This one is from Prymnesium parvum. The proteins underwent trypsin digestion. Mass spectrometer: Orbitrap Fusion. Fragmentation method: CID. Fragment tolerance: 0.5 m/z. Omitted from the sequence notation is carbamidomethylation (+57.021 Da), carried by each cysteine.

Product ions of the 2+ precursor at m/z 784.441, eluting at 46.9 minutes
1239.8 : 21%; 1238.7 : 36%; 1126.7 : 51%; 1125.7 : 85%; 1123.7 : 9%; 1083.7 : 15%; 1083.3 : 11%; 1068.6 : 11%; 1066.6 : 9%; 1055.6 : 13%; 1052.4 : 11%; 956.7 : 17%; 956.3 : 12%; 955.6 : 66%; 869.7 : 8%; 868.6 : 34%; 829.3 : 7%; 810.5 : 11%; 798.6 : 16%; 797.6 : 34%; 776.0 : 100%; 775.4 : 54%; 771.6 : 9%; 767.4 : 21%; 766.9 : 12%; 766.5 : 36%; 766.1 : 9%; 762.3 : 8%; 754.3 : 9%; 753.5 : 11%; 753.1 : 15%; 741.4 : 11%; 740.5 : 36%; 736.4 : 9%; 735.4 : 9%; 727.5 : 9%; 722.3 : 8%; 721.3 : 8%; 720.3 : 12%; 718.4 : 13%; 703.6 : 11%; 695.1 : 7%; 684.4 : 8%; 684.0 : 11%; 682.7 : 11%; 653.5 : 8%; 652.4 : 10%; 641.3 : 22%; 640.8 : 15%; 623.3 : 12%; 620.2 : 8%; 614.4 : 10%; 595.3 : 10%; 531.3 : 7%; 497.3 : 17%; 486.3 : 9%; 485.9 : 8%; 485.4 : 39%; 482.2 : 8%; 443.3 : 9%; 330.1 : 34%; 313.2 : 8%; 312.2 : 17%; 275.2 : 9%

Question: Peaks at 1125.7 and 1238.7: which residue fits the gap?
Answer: The interval measures 113.0 and matches leucine or isoleucine (L/I), residue mass 113.1.

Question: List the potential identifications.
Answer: NSQIGLSAGPGTPIKK
ID confidence: 99%
Next best: -

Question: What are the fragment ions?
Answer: 275.2 (y2), 485.4 (y4), 740.5 (y7), 797.6 (y8), 868.6 (y9), 955.6 (y10), 1068.6 (y11), 1125.7 (y12), 1238.7 (y13), 620.2 (y13++), 684.0 (y14++), 727.5 (y15++), 330.1 (b3), 443.3 (b4), 771.6 (b8), 1083.7 (b12), 312.2 (b3-H2O), 482.2 (b5-H2O), 595.3 (b6-H2O), 810.5 (b9-H2O), 1066.6 (b12-NH3), 1055.6 (a12), 775.4 (parent-H2O++), 741.4 (y7 iso1), 798.6 (y8 iso1), 869.7 (y9 iso1), 1126.7 (y12 iso1), 1239.8 (y13 iso1)